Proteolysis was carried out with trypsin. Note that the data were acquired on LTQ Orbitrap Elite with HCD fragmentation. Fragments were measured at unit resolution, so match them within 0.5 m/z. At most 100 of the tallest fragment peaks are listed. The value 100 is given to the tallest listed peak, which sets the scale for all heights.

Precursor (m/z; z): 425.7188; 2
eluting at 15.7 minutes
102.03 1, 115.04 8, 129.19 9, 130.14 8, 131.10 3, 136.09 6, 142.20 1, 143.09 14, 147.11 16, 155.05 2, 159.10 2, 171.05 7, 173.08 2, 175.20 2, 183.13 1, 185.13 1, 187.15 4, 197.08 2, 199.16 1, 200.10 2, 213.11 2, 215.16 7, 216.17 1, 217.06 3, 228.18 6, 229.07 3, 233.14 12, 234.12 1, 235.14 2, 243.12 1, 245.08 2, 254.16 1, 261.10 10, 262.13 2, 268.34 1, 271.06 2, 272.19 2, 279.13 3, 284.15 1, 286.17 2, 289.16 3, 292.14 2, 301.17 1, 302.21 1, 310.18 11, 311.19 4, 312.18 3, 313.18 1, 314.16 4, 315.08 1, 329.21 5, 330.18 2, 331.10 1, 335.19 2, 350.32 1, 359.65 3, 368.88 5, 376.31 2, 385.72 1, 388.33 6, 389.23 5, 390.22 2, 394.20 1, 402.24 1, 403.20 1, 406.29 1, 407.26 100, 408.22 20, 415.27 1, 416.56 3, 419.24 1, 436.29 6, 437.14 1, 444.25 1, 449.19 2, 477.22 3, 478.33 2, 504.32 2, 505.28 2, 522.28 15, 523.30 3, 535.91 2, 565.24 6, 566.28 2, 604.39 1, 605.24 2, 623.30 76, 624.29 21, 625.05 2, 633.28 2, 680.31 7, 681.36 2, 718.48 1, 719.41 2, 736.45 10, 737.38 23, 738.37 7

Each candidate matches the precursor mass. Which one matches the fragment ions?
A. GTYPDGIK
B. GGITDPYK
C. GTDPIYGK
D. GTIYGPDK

Answer: B

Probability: 99%
Identified fragments:
115.04  b2
129.19  y1-H2O
136.09  Y immonium
147.11  y1
200.10  a3
228.18  b3
310.18  y2
329.21  b4
407.26  y3
408.22  y3 13C
522.28  y4
623.30  y5
624.29  y5 13C
736.45  y6